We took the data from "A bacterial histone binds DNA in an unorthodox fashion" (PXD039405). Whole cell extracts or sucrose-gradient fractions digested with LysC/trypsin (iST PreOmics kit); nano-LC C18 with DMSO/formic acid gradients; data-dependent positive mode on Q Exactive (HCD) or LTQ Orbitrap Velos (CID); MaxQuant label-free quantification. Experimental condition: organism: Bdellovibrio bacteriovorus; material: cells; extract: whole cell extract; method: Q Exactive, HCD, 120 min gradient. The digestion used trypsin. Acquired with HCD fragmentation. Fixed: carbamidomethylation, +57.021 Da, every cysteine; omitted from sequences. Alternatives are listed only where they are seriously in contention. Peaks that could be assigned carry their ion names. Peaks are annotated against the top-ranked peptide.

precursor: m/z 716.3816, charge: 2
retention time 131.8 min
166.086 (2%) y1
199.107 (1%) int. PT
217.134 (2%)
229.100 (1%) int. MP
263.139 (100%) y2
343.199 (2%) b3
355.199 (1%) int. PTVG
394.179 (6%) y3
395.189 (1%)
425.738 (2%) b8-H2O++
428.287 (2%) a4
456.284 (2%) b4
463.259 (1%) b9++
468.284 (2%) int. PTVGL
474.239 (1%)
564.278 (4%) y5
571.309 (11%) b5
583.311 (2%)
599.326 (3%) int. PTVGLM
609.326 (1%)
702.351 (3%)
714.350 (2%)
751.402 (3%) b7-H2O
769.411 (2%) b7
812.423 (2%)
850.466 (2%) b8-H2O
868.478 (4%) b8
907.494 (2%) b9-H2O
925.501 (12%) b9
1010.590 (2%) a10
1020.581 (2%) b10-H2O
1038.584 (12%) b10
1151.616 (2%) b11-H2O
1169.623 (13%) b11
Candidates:
#1 KVDIDPTVGLMPF [secure, 99%]
PTMs: none; Molecular formula: C66H106N14O19S; Precursor error: +0.5 ppm; Precursor neutral mass: 1430.749 Da; Stretches of unproven order: K1-D3, P6-T7